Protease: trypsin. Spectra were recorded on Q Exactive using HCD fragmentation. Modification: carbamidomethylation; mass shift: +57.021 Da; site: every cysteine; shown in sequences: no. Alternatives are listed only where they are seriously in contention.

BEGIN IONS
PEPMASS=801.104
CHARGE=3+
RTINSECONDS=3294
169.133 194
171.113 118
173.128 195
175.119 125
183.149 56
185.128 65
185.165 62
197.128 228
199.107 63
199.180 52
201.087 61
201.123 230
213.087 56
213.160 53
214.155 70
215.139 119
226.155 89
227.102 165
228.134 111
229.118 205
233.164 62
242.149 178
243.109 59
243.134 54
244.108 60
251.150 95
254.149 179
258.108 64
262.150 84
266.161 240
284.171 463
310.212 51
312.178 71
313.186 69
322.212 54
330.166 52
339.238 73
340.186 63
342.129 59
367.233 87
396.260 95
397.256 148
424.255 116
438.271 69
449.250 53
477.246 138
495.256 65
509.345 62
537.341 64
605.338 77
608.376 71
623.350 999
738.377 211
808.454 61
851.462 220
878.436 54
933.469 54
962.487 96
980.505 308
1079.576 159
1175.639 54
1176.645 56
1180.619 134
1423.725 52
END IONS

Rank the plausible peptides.
GLGPVLQLAEGWTVEIDPEIHK (very likely, 90%)

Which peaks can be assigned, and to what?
{"623.35": "y5", "284.17": "y2", "980.51": "y8", "266.16": "y2-H2O", "201.12": "int(TV)", "197.13": "int(PV)", "851.46": "y7", "738.38": "y6", "229.12": "int(VE)", "173.13": "int(TV-CO)", "169.13": "int(PV-CO)", "254.15": "int(GPV)", "242.15": "int(LQ)", "227.10": "int(PE)", "1079.58": "y9", "397.26": "y3", "477.25": "int(PEIH)", "1180.62": "y10", "215.14": "int(EI-CO)", "171.11": "b2", "424.26": "b5", "228.13": "b3", "962.49": "y8-H2O", "251.15": "int(IH)", "396.26": "a5", "367.23": "int(LGPV)", "605.34": "y5-H2O", "312.18": "y5 2+", "214.16": "int(LQ-CO)", "313.19": "int(QLA)", "438.27": "int(PVLQ)", "185.13": "int(LA)", "537.34": "b6", "258.11": "int(AEG)", "340.19": "int(PEI)", "199.11": "int(PE-CO)", "509.35": "a6", "185.17": "int(VL-CO)", "201.09": "int(AE)", "244.11": "int(GW)", "342.13": "int(DPE)", "213.09": "int(DP)", "243.13": "int(EI)", "213.16": "int(VL)", "1423.73": "y12", "330.17": "int(TVE)", "310.21": "int(PVL)"}

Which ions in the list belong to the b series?
b2, b3, b5 and b6.

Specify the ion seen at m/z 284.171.
The peak at m/z 284.171 is assigned to y2, which represents the last 2 residues (HK), charge 1+.

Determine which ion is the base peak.
m/z 623.350: y5, the last 5 residues (PEIHK), charge 1+.